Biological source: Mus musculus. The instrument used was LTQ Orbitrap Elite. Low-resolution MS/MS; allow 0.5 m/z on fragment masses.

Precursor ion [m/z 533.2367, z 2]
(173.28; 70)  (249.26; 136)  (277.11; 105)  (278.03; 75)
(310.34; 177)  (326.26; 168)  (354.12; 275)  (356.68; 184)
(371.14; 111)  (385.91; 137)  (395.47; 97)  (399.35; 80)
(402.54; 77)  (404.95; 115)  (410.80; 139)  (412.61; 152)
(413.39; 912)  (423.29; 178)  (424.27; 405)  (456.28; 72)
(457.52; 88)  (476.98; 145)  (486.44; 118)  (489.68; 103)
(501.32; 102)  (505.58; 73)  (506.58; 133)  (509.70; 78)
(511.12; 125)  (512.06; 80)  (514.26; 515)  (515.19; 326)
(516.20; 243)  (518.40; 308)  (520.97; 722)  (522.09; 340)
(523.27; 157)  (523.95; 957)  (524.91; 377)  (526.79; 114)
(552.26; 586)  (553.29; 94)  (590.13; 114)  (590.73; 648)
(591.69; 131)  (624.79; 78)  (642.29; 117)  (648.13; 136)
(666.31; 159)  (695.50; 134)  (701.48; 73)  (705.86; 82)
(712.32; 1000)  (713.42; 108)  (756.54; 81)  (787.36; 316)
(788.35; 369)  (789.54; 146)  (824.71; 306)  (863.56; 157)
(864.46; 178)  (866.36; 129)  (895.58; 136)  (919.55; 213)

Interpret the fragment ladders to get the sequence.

Precursor record: m/z 533.2367 | charge 2+ | neutral mass 1064.459 Da.

y series (read from the C-terminus; start 19.018, water plus a proton):
y2 310.34: +291.32 = a gap consistent with C(+57.02) + M, or K/Q + Y
y3 424.27: +113.93 = N
y4 552.26: +127.99 = K/Q
y5 712.32: +160.06 = C(+57.02)
Intact peptide (MH+) less the final y ion: 353.15 = a gap, left open

b ladder as read from the N-terminus, with a proton (1.007) as the base:
b? 354.12: +353.11 = a gap, left open
b? 514.26: +160.14 = C(+57.02)
b? 642.29: +128.03 = K/Q
b? 919.55: +277.26 = a gap consistent with N + Y
Whole peptide (MH+, less water) minus the last b ion: 127.91 = K/Q

The complement of y 310.34 lies 163.42 from b 919.55: Y

Combined: [gap 353.11]C[Carbamidomethyl](K/Q)NY(K/Q). These steps give only the mass of each gap.

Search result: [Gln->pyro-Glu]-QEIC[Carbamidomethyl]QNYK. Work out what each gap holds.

[Gln->pyro-Glu]-QEI accounts for the 353.11 gap (calc. 353.159).
Total: 1064.460 Da calculated, 1064.459 Da from the precursor.

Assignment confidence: 99%
Marked peaks:
mz,ion
712.32,y_5
523.95,p-H2O^2
413.39,y_6^2
552.26,y_4
514.26,b_4
424.27,y_3
354.12,b_3
919.55,b_7
356.68,y_5^2
310.34,y_2
326.26,a_3
642.29,b_5
713.42,y_5 isotope
553.29,y_4 isotope